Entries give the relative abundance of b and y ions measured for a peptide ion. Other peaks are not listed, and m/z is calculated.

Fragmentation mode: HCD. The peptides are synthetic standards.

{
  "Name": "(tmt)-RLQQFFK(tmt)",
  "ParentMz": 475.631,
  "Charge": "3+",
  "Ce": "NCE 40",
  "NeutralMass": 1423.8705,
  "moz": [193.64,250.18,262.18,314.21,376.28,378.24,386.27,399.74,451.77,499.36,523.34,525.31,627.41,670.41,755.47,798.47,902.54,926.53,1039.61,1049.61],
  "h": [410,60,70,180,999,300,130,10,180,320,879,60,160,280,100,70,60,20,30,40],
  "ion": ["b_1 2+","b_2 2+","y_2 2+","b_3 2+","y_1","b_4 2+","b_1","y_4 2+","b_5 2+","b_2","y_2","b_6 2+","b_3","y_3","b_4","y_4","b_5","y_5","y_6","b_6"]
}

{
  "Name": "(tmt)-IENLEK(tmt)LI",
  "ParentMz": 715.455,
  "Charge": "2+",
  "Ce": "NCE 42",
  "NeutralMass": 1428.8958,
  "moz": [343.25,472.30,586.34,593.37,602.44,649.91,699.42,731.49,828.47,958.61,1087.66],
  "h": [979,899,999,879,789,300,659,390,869,270,360],
  "ion": ["b_1","b_2","b_3","b_6 2+","y_3","b_7 2+","b_4","y_4","b_5","y_6","y_7"]
}

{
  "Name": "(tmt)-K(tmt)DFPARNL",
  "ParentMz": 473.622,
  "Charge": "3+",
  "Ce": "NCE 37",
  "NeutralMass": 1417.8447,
  "moz": [132.10,246.14,285.67,294.22,351.73,402.25,425.27,473.28,509.31,570.34,702.46,717.40,832.43,849.52],
  "h": [50,20,10,50,999,20,460,200,280,150,20,270,30,10],
  "ion": ["y_1","y_2","y_5 2+","b_1 2+","b_2 2+","y_3","b_3 2+","y_4","b_5 2+","y_5","b_2","y_6","y_7","b_3"]
}